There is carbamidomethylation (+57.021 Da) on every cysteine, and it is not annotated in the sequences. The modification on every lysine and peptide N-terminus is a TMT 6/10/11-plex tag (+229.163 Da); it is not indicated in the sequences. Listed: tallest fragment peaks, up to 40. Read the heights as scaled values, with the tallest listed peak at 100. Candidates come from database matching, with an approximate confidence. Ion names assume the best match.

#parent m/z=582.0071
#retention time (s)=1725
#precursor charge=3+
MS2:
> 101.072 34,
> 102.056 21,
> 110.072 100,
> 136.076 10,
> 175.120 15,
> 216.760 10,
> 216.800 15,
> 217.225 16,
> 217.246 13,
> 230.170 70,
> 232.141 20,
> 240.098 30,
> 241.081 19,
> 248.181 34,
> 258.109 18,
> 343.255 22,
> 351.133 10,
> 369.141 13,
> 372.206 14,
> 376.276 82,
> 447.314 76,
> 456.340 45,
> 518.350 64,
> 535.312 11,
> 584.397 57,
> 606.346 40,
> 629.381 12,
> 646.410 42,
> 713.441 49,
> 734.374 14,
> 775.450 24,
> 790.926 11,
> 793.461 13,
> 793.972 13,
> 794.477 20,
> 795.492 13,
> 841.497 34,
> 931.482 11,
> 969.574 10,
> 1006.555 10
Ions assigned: 376.276: y_1 +K; 447.314: y_2 +A; 518.350: y_3 +A; 646.410: y_4 +Q; 775.450: y_5 +E; 343.255: b_1 +L; 456.340: b_2 +L; 584.397: b_3 +Q; 713.441: b_4 +E; 841.497: b_5 +Q; 629.381: y_4-NH3; 240.098: int(QE-H2O); 258.109: int(QE); 101.072: immonium Q; 102.056: immonium E; 230.170: whole tag
Candidate: LLQEQQEQAAK - high, 99%
Calculated mass: 1742.9932 Da
Mass error: +3.6 ppm
Cleavages seen: 10 of 10
From protein: Golgin B1 (Golgb1, G3V6A8)
Residues: 404-414
Taxon: Rattus norvegicus
Measured neutral mass: 1742.999 Da
Order not fixed by the main ion series: none

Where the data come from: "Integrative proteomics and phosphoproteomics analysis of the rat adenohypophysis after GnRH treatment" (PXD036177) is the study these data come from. The sample was taken from Rattus norvegicus. Experimental condition: material: adenohypophysis; multiplexed conditions: negative control and GnRH (gonadorelin) treated. Protein cleavage by trypsin. Setup: Q Exactive HF, HCD.